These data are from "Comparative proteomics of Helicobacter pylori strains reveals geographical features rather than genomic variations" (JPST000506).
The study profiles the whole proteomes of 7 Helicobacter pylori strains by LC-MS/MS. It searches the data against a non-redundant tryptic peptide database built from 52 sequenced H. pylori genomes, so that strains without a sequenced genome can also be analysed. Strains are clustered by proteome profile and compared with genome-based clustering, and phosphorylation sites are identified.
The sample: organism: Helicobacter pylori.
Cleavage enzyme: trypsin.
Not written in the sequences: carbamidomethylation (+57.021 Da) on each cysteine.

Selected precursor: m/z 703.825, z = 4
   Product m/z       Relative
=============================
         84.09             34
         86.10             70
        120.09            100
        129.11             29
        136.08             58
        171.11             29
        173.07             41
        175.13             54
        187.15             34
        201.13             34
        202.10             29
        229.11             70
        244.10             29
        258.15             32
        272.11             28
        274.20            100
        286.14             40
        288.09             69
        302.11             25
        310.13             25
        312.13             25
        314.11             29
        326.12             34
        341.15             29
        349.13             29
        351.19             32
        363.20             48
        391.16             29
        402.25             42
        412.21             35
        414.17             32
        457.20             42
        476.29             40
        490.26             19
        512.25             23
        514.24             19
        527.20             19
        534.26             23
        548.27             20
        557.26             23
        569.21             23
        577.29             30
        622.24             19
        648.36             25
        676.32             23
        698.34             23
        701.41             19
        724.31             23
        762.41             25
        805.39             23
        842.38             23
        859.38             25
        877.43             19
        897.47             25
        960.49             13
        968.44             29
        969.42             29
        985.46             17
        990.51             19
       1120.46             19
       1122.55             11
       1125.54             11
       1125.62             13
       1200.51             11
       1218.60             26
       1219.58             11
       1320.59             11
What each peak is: {"363.20": "y3", "476.29": "y4", "648.36": "y6", "762.41": "y7", "877.43": "y8", "990.51": "y9", "1218.60": "y11", "1320.59": "y24^2+", "288.09": "b3", "557.26": "b6", "129.11": "y1-H2O", "258.15": "y2-H2O"}
Putative peptide: GDDVAVSNFEFNPMAPMIDNATLSEK
How sure: 45%
Other possibilities: GDDVAVSNFEFNPMAPMLDNATLSEK (45%)
Precursor neutral mass: 2811.271 Da